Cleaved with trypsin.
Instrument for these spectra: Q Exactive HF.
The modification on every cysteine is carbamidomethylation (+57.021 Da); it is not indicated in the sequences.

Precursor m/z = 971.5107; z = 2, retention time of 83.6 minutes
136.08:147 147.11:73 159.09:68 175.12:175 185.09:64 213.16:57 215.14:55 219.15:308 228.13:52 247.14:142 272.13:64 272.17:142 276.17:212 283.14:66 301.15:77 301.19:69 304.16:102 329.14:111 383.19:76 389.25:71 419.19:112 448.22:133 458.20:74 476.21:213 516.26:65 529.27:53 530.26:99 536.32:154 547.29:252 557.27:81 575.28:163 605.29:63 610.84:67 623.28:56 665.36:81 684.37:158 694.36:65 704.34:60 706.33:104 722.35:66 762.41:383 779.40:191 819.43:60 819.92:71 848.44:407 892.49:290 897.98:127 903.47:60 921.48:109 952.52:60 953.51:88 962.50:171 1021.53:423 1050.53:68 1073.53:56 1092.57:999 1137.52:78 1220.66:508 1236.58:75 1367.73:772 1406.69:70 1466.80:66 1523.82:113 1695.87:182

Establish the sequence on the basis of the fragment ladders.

Precursor record: m/z 971.5107 | charge 2+ | neutral mass 1941.007 Da.

y series, C-terminal residue first, counted from water plus a proton (19.018):
y1 175.12: +156.10 = R
y2 276.17: +101.05 = T
y3 389.25: +113.08 = L/I
y4 536.32: +147.07 = F
y5 665.36: +129.04 = E
y6 779.40: +114.04 = N
y7 892.49: +113.09 = L/I
y8 1021.53: +129.04 = E
y9 1092.57: +71.04 = A
y10 1220.66: +128.09 = K
y11 1367.73: +147.07 = F
y12 1466.80: +99.07 = V
y13 1523.82: +57.02 = G
y15 1695.87: +172.05 = tentatively D + G, order unknown
Remainder from the last y ion to MH+: 246.14 = tentatively F + V, order unknown

b series (read from the N-terminus; start 1.007, a proton):
b2 247.14: +246.13 = tentatively F + V, order unknown
b3 304.16: +57.02 = G
b5 476.21: +172.05 = tentatively D + G, order unknown
b6 575.28: +99.07 = V
b7 722.35: +147.07 = F
b9 921.48: +199.13 = tentatively A + K, order unknown
b10 1050.53: +129.05 = E
b(n) 1406.69: +356.16 = a gap, not read here

Joining the ladders at b 304.16 and y 1523.82: 115.04 = D

From these steps alone: <gap 246.13>GDGVFKAELNEFLTR. Each L may be isoleucine.

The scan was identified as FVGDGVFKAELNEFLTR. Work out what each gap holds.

246.13 = FV (calculated 246.137)
Peptide mass: 1941.000 Da (calculated).

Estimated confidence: high, 99%
Fragment matches:
y1 175.12
int(LT) 215.14
a2 219.15
int(LN) 228.13
b2 247.14
int(VGD) 272.13
y2 276.17
b3 304.16
int(VGDG) 329.14
y3 389.25
a5 448.22
b5-H2O 458.20
b5 476.21
y4 536.32
a6 547.29
b6-H2O 557.27
b6 575.28
y10++ 610.84
y5 665.36
y11++ 684.37
a7 694.36
b7-H2O 704.34
b7 722.35
y13++ 762.41
y6 779.40
y14++ 819.92
y15++ 848.44
y7 892.49
y16++ 897.98
b9-H2O 903.47
b9 921.48
parent-H2O++ 962.50
y8 1021.53
b10 1050.53
y9 1092.57
y10 1220.66
y11 1367.73
b13 1406.69
y12 1466.80
y13 1523.82
y15 1695.87